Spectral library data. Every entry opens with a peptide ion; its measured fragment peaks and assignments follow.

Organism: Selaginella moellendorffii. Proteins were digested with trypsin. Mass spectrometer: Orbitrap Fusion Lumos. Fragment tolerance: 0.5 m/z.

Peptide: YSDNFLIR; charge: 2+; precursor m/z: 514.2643
> peak 175.20 / 79 (y1)
> peak 223.19 / 88 (a2)
> peak 231.18 / 58
> peak 251.13 / 152 (b2)
> peak 284.24 / 62
> peak 288.25 / 160 (y2)
> peak 302.21 / 73
> peak 348.33 / 56 (b3-H2O)
> peak 371.54 / 52
> peak 399.07 / 141
> peak 401.36 / 330 (y3)
> peak 402.37 / 70 (y3 M+1)
> peak 418.46 / 54
> peak 421.27 / 104
> peak 422.00 / 55
> peak 427.12 / 89
> peak 428.01 / 44
> peak 433.04 / 54 (y7^2+)
> peak 442.49 / 103
> peak 463.33 / 50 (b4-NH3)
> peak 480.31 / 69 (b4)
> peak 486.33 / 44
> peak 491.80 / 53
> peak 492.51 / 72
> peak 493.57 / 45
> peak 496.71 / 160
> peak 497.40 / 77
> peak 502.05 / 182
> peak 502.86 / 64
> peak 504.73 / 163
> peak 505.60 / 979 (parent-H2O^2+)
> peak 506.44 / 85
> peak 507.50 / 53
> peak 541.43 / 69
> peak 548.51 / 187 (y4)
> peak 549.47 / 53 (y4 M+1)
> peak 582.40 / 76
> peak 585.44 / 45
> peak 610.35 / 117 (b5-NH3)
> peak 611.35 / 109
> peak 627.30 / 145 (b5)
> peak 628.44 / 64 (b5 M+1)
> peak 630.52 / 61
> peak 641.28 / 45
> peak 662.53 / 181 (y5)
> peak 663.63 / 84 (y5 M+1)
> peak 723.47 / 103 (b6-NH3)
> peak 724.48 / 80
> peak 725.64 / 227
> peak 726.67 / 133
> peak 740.60 / 103 (b6)
> peak 741.59 / 144
> peak 742.61 / 315
> peak 743.62 / 199
> peak 777.58 / 999 (y6)
> peak 778.55 / 459 (y6 M+1)
> peak 796.66 / 154
> peak 797.73 / 100
> peak 836.51 / 161 (b7-NH3)
> peak 837.58 / 76 (b7-NH3 M+1)
> peak 853.67 / 148 (b7)
> peak 864.62 / 408 (y7)
> peak 865.64 / 165 (y7 M+1)
> peak 874.66 / 60
Match confidence: firm

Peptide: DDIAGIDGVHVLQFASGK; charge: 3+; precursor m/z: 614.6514
> peak 316.29 / 33 (a3)
> peak 344.27 / 90 (b3)
> peak 415.31 / 102 (b4)
> peak 488.62 / 74
> peak 501.17 / 53
> peak 516.50 / 67
> peak 531.98 / 46
> peak 538.30 / 119
> peak 541.01 / 55
> peak 543.16 / 41
> peak 548.55 / 45
> peak 550.51 / 40
> peak 553.35 / 36
> peak 567.71 / 38
> peak 568.47 / 33
> peak 571.80 / 48
> peak 572.80 / 52
> peak 574.56 / 38
> peak 579.12 / 39
> peak 582.15 / 62
> peak 585.42 / 59 (b6)
> peak 586.06 / 35
> peak 587.63 / 43
> peak 588.69 / 40
> peak 589.70 / 37
> peak 592.68 / 39
> peak 593.85 / 48
> peak 596.55 / 94
> peak 597.47 / 138
> peak 600.25 / 112
> peak 601.33 / 40
> peak 602.48 / 66
> peak 603.29 / 59
> peak 605.73 / 221
> peak 606.53 / 121
> peak 629.65 / 209 (y12^2+)
> peak 660.46 / 50
> peak 675.48 / 34
> peak 683.76 / 41
> peak 685.90 / 56
> peak 686.68 / 47
> peak 700.22 / 39
> peak 701.25 / 125
> peak 702.21 / 37
> peak 714.77 / 695 (y14^2+)
> peak 715.70 / 159
> peak 732.83 / 36
> peak 750.29 / 999 (y15^2+ or y7)
> peak 751.15 / 255
> peak 773.75 / 91
> peak 774.77 / 231
> peak 775.59 / 89
> peak 791.83 / 41
> peak 806.89 / 208 (y16^2+)
> peak 807.63 / 45
> peak 816.54 / 48
> peak 817.59 / 43
> peak 822.37 / 37
> peak 865.59 / 64
> peak 868.70 / 56
> peak 869.65 / 34
> peak 886.71 / 39
> peak 981.72 / 75
> peak 982.68 / 41
Match confidence: firm